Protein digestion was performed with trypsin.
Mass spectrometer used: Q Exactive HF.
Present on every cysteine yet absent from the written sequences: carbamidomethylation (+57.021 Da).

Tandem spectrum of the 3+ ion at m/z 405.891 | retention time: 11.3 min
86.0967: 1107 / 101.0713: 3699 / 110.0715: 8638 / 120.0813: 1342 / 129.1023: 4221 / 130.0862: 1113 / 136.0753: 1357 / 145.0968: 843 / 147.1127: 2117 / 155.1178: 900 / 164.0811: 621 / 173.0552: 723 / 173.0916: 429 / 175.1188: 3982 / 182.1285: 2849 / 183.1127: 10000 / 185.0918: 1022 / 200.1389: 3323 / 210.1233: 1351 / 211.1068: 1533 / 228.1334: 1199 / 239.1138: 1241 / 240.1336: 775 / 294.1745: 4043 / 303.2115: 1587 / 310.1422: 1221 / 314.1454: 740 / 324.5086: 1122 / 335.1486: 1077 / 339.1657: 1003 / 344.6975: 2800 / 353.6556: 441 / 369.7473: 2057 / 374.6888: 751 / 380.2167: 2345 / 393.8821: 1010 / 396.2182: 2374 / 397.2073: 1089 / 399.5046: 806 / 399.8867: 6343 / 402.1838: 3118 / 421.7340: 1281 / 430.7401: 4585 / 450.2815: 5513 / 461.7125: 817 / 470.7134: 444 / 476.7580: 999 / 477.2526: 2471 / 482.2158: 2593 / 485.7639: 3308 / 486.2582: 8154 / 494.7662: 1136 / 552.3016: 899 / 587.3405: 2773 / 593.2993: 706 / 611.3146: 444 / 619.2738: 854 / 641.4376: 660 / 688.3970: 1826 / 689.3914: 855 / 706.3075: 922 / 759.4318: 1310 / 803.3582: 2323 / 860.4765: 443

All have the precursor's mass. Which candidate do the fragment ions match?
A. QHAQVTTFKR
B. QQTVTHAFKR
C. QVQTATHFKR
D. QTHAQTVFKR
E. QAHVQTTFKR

The answer is C. Compare the matched b and y ions: 3 for A, 5 for B, 12 for C, 3 for D and 3 for E.

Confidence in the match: 99%
Fragment assignments: a(1) 101.0713 | imm(H) 110.0715 | imm(F) 120.0813 | TA-CO internal 145.0968 | TA internal 173.0916 | y(1) 175.1188 | a(2) 200.1389 | b(2)-H2O 210.1233 | b(2)-NH3 211.1068 | b(2) 228.1334 | TH internal 239.1138 | y(4)²⁺ 294.1745 | y(2) 303.2115 | b(3)-NH3 339.1657 | y(5)²⁺ 344.6975 | b(7)-H2O²⁺ 374.6888 | y(6)²⁺ 380.2167 | precursor-H2O³⁺ 399.8867 | y(7)-H2O²⁺ 421.7340 | y(7)²⁺ 430.7401 | y(3) 450.2815 | y(8)-H2O²⁺ 485.7639 | y(8)-NH3²⁺ 486.2582 | y(8)²⁺ 494.7662 | y(4) 587.3405 | b(6)-H2O 611.3146 | y(6) 759.4318 | y(7) 860.4765